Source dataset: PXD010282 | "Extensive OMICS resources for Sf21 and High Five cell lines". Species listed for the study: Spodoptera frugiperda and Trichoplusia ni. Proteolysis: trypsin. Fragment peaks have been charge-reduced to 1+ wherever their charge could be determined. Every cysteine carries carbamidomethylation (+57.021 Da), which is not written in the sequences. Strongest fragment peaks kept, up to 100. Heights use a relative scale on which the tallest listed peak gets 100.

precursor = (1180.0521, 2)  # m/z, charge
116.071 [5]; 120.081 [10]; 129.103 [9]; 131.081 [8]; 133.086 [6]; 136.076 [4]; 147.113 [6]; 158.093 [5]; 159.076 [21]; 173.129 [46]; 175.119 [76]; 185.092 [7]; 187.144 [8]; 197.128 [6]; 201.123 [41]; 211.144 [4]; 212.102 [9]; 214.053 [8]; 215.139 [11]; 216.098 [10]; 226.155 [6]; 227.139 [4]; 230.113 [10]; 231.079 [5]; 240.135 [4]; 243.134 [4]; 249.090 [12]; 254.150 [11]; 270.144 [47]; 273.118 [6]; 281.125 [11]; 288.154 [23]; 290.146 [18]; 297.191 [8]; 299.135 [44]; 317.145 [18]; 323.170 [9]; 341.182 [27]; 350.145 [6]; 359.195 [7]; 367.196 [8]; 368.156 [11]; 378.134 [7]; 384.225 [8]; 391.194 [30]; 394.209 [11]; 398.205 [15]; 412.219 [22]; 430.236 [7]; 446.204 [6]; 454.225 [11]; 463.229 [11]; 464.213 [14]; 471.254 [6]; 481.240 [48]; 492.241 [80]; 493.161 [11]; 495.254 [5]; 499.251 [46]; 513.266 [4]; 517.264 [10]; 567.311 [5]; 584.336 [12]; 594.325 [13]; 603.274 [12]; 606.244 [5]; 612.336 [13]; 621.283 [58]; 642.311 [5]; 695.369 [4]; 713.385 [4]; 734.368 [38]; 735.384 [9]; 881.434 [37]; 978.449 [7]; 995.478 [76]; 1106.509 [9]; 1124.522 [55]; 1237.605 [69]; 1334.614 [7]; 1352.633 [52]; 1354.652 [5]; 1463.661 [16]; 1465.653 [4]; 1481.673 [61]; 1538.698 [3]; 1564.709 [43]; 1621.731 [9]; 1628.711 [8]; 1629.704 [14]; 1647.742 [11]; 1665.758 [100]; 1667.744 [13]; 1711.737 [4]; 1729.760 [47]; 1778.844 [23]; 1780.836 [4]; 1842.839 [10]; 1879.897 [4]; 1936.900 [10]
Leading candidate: SLSAGTITM(ox)EDLENFLETTDR, 0.99
Modified residues: oxidation on M9 | Calculated mass: 2358.0897 Da | Precursor mass error: -0.0 ppm | Explained intensity: 76% | Cleavages seen: 18 of 20 | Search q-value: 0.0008 | Observed mass: 2358.090 Da
Peak assignments: 120.081 = imm F, 131.081 = int SA-28, 158.093 = y1-17, 159.076 = int SA, 173.129 = a2, 175.119 = y1, 187.144 = int TI-28, 197.128 = int TI-18, 201.123 = b2, 212.102 = int AGT-18, 215.139 = int TI, 216.098 = int SAG, 230.113 = int AGT, 231.079 = int TM(ox)-18, 243.134 = int LE, 249.090 = int TM(ox), 270.144 = b3-18, 273.118 = y2-17, 288.154 = b3, 290.146 = y2, 317.145 = int SAGT, 341.182 = b4-18, 359.195 = b4, 378.134 = int TM(ox)E, 391.194 = y3, 398.205 = b5-18, 492.241 = y4, 493.161 = int TM(ox)ED, 499.251 = b6-18, 517.264 = b6, 603.274 = y5-18, 612.336 = b7-18, 621.283 = y5, 713.385 = b8-18, 734.368 = y6, 881.434 = y7, 978.449 = y8-17, 995.478 = y8, 1106.509 = y9-18, 1124.522 = y9, 1237.605 = y10, 1334.614 = y11-18, 1352.633 = y11, 1463.661 = y12-18, 1481.673 = y12, 1564.709 = y13-64, 1628.711 = y13, 1629.704 = y13 13C, 1665.758 = y14-64, 1711.737 = y14-18, 1729.760 = y14, 1778.844 = y15-64, 1842.839 = y15, 1879.897 = y16-64